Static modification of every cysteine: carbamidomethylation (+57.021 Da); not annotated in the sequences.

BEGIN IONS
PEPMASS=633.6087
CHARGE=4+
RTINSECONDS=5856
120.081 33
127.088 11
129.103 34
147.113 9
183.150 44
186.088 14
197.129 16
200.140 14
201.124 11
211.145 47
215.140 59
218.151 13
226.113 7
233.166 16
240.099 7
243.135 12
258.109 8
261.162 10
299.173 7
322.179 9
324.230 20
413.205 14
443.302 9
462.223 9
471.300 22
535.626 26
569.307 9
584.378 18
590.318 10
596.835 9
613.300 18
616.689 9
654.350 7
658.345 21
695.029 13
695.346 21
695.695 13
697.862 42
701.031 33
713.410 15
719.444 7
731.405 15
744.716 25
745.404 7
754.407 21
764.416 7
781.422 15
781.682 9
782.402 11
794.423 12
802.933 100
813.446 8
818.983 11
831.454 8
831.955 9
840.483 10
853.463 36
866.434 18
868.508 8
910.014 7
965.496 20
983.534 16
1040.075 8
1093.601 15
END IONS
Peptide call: ELPLIFITPLSDVKVFEKDEAK
ID confidence: secure
Other contenders: none found
Mods: none; Monoisotopic mass: 2530.3934 Da; Precursor mass error: +4.8 ppm; Bonds covered: 17 of 21; Protein match: Titin (TTN, A0ABM5EUM0); Position in protein: 13909-13930
Peak identities: 147.113: y1 +K, 218.151: y2 +A, 462.223: y4 +DE, 590.318: y5 +K, 866.434: y7 +FE, 965.496: y8 +V, 1093.601: y9 +K, 596.835: y10²⁺ +V, 654.350: y11²⁺ +D, 697.862: y12²⁺ +S, 754.407: y13²⁺ +L, 802.933: y14²⁺ +P, 535.626: y14³⁺, 853.463: y15²⁺ +T, 569.307: y15³⁺, 983.534: y17²⁺ +FI, 1040.075: y18²⁺ +I, 731.405: y19³⁺ +L, 243.135: b2 +EL, 129.103: y1-H2O, 200.140: y2-H2O, 201.124: y2-NH3, 745.404: y13-H2O²⁺, 794.423: y14-NH3²⁺, 322.179: b3-H2O, 215.140: a2, 183.150: internal LP-CO, 211.145: internal LP, 233.166: internal IF-CO, 261.162: internal IF, 324.230: internal LPL, 413.205: internal PLSD, 471.300: internal PLIF, 120.081: F immonium

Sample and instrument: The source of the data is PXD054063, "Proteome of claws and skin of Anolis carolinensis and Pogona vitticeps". The study covers Anolis carolinensis and Pogona vitticeps. Protease for the digest: trypsin. Precursors were fragmented using HCD; instrument: Orbitrap Exploris 480.